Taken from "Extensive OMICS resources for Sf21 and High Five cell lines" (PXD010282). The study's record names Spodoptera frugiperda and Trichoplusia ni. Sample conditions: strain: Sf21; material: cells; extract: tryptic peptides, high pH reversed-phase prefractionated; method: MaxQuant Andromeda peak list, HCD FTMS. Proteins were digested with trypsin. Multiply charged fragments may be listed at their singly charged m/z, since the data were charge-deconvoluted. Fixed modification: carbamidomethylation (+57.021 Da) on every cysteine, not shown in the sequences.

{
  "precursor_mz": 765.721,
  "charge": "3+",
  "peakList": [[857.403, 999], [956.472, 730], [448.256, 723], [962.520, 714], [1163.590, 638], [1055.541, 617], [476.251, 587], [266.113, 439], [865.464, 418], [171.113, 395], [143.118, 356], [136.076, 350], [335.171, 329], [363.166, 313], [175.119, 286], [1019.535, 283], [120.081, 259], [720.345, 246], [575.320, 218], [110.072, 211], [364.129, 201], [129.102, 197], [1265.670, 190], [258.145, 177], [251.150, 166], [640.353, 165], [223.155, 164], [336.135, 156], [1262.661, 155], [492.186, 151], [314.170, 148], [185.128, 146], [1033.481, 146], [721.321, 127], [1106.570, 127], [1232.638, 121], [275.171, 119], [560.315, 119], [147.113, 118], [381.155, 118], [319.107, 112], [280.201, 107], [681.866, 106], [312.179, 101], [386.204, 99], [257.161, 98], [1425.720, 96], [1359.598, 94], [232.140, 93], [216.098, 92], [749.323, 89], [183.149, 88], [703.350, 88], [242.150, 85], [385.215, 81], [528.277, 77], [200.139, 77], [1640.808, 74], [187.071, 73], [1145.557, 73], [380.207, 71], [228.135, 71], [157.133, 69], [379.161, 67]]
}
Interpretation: VAAGENLSQYVGSGPPQGTGLHR (0.99)
Modifications: none; Formula: C98H155N31O33; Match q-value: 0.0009; Neutral mass: 2294.141 Da; Cleavage: one end was not made by the enzyme; Order not shown by the fragments: V1-A2, G4-L7, S8-Q9, P16-Q17, G18-L21
Assigned peaks: 110.072 is H immonium, 136.076 is Y immonium, 143.118 is a2, 171.113 is b2, 175.119 is y1, 216.098 is int(GTG), 242.150 is b3, 312.179 is y2, 379.161 is int(SQY), 640.353 is y6, 865.464 is y8, 962.520 is y9, 1019.535 is y10, 1106.570 is y11, 1163.590 is y12, 1262.661 is y13, 1425.720 is y14, 1640.808 is y16